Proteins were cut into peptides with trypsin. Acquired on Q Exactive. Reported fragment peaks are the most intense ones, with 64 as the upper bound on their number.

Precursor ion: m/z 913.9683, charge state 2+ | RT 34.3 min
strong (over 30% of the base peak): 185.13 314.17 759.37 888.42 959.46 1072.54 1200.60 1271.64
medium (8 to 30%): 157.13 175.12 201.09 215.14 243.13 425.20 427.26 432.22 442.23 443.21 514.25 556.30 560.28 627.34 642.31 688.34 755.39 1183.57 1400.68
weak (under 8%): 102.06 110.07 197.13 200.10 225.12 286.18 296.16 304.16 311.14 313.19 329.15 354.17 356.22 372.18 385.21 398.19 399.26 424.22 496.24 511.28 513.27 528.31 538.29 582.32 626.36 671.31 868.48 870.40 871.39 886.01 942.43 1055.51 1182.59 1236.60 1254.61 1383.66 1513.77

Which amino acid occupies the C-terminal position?
R, arginine.

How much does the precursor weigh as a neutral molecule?
Take the m/z, subtract 1.00728, multiply what remains by 2, and you get 1825.922 Da.

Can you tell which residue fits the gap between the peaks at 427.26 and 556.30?
A residue mass of 129.04, that of glutamate (E), matches the observed gap of 129.04.

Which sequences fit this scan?
#1 IAELEAQLAEAQQQER, probability 99%

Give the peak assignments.
y1 175.12, y2 304.16, y3 432.22, y4 560.28, y5 688.34, y6 759.37, y7 888.42, y8 959.46, y9 1072.54, y10 1200.60, y11 1271.64, y12 1400.68, y13 1513.77, b2 185.13, b3 314.17, b4 427.26, b5 556.30, b6 627.34, b7 755.39, b8 868.48, y5-NH3 671.31, y7-H2O 870.40, y7-NH3 871.39, y8-NH3 942.43, y9-NH3 1055.51, y10-H2O 1182.59, y10-NH3 1183.57, y11-NH3 1254.61, y12-NH3 1383.66, b3-H2O 296.16, b5-H2O 538.29, a2 157.13, a3 286.18, a4 399.26, internal AQ 200.10, internal AE 201.09, internal EL-CO 215.14, internal EL-H2O 225.12, internal EL 243.13, internal EAQ-H2O 311.14, internal AQL 313.19, internal EAQ 329.15, internal ELE-H2O 354.17, internal ELE 372.18, internal LAEA 385.21, internal LEAQ 442.23, internal AELE 443.21, imm(E) 102.06

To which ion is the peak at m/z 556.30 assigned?
Peak at m/z 556.30, assigned b5: the first 5 residues (IAELE), charge 1+.

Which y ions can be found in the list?
y1, y2, y3, y4, y5, y6, y7, y8, y9, y10, y11, y12 and y13.

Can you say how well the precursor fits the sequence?
The m/z should be 913.9658 in theory, so the error is +2.8 ppm.

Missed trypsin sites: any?
Missed cleavages: none.